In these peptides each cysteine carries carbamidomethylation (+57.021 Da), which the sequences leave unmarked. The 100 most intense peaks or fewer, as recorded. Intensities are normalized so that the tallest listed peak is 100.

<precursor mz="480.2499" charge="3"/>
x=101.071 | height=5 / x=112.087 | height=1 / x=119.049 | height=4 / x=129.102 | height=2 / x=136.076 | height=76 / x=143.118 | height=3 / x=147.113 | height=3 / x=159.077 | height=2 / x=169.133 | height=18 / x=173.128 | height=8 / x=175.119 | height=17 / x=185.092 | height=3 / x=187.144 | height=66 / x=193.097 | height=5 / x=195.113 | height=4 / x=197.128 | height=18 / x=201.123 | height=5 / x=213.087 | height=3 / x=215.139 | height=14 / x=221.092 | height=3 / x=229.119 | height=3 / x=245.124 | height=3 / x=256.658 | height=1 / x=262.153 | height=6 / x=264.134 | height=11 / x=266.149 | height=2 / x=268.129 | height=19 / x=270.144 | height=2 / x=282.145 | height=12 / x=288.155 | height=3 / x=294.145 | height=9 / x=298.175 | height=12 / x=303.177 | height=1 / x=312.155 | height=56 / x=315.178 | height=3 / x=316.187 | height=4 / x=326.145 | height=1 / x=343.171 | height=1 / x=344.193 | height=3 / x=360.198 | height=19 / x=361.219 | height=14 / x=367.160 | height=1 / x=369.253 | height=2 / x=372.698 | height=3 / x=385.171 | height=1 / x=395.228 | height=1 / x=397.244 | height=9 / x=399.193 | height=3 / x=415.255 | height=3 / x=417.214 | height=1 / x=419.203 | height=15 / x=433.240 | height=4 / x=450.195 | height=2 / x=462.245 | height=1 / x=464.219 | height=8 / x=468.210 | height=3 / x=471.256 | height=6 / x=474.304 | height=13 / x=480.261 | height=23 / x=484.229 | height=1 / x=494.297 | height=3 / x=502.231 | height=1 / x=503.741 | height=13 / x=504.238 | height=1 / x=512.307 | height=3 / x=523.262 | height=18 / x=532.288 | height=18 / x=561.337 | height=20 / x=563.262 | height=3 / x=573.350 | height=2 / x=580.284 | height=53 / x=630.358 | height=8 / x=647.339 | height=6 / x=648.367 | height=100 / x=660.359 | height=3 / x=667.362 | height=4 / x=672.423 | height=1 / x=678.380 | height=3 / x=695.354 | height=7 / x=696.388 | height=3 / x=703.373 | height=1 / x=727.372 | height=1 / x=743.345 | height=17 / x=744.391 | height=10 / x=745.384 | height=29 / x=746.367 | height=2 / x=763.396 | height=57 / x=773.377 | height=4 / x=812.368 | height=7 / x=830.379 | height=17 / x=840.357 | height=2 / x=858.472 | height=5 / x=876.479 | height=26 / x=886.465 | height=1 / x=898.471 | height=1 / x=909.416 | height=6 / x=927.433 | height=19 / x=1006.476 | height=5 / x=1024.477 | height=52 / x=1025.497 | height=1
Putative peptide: TLTVPPSYGYGQR (prob. 99%)
Precursor mass error: +1.8 ppm
Species: Sordaria macrospora
Neutral mass: 1437.728 Da
Residues whose order the peaks leave open: T1-L2
Marked peaks:
ion	m/z
y1	175.119
y2	303.177
y3	360.198
y4	523.262
y5	580.284
y6	743.345
y7	830.379
y8	927.433
y8^2	464.219
y9	1024.477
b2	215.139
b3	316.187
b4	415.255
b5	512.307
b7	696.388
y3-NH3	343.171
y5-NH3	563.262
y7-H2O	812.368
y8-H2O	909.416
y9-H2O	1006.476
y9-H2O^2	503.741
b2-H2O	197.128
b3-H2O	298.175
b4-H2O	397.244
b5-H2O	494.297
b7-H2O	678.380
b9-H2O	898.471
a2	187.144
int. TV-CO	173.128
int. PS	185.092
int. YG-CO	193.097
int. PP	195.113
int. TV	201.123
int. YG	221.092
int. PPS-H2O	264.134
int. PPS	282.145
int. TVPP	395.228
int. PPSYG	502.231
imm Q	101.071
imm R-NH3	112.087
imm Y	136.076
y9-H2O^2 isotope	504.238

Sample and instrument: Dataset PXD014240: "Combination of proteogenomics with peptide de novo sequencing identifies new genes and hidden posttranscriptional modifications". In terms of species, the sample is from Sordaria macrospora. Recorded for this sample: strain: R19027 (wild type); genotype: wild type; genome: PRJNA391581; material: mycelium; time: 7 days; medium: BMM liquid medium; method: trypsin digestion, pH 8. The enzyme used for digestion was trypsin.